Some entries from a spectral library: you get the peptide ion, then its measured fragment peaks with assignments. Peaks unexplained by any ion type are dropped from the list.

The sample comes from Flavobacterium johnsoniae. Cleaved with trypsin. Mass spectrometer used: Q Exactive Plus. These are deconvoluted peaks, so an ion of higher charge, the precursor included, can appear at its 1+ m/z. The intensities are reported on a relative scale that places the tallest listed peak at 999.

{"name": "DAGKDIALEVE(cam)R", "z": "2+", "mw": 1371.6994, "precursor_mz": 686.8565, "mzs": [159.076, 175.119, 187.071, 361.183, 372.186, 460.252, 487.213, 589.295, 593.819, 600.297, 629.337, 702.373, 773.413, 886.487, 1001.523, 1372.696], "intensities": [56, 107, 50, 38, 66, 57, 104, 115, 64, 102, 51, 166, 352, 202, 548, 999], "assignment": ["a2", "y1", "b2", "y2", "b4", "y3", "b5", "y4", "y10++", "b6", "y11++", "y5", "y6", "y7", "y8", "prec"]}
Posterior probability: 90%